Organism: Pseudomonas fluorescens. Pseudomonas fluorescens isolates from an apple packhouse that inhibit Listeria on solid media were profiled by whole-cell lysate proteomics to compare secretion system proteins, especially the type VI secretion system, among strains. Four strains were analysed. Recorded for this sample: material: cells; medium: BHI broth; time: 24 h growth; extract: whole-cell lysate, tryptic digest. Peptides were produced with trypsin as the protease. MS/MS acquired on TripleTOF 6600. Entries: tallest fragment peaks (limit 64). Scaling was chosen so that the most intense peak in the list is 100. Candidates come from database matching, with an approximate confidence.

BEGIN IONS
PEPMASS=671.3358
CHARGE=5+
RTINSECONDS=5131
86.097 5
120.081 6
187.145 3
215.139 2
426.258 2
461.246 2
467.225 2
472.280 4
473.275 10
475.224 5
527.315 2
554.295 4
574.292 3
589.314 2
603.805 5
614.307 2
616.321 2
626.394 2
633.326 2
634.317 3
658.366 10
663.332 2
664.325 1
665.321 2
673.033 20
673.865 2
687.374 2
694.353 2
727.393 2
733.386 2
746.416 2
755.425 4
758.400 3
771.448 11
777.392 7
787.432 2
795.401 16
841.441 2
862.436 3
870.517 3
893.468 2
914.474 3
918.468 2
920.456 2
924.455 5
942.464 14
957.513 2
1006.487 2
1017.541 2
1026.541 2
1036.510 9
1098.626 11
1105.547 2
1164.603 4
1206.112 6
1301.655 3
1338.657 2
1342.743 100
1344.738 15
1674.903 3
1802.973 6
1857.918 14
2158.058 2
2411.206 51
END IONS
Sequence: SLHELNTFPGVTAQPDTATAHFVFNHTMLR
Confidence: 90%
Mods: none
Intensity explained: 36%
Bonds covered: 10 of 29
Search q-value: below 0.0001
Source protein: Lactoylglutathione lyase (gloA, A0A5E7SLT7)
Residues: 2-31
Peak annotations: 918.47 [y7]; 1017.54 [y8 +V]; 1164.60 [y9 +F]; 1301.66 [y10 +H]; 1857.92 [y16]; 2158.06 [y19 +TAQ]; 2411.21 [y22 +PGV]; 1206.11 [y22 2+]; 467.23 [b4]; 694.35 [b6 +LN]; 795.40 [b7 +T]; 942.46 [b8 +F]; 574.29 [y9-NH3 2+]; 920.46 [y16-H2O 2+]; 777.39 [b7-H2O]; 924.46 [b8-H2O]; 589.31 [b11-H2O 2+]; 914.47 [a8]; 554.30 [internal PGVTAQ]; 86.10 [Imm-L/I]; 120.08 [Imm-F]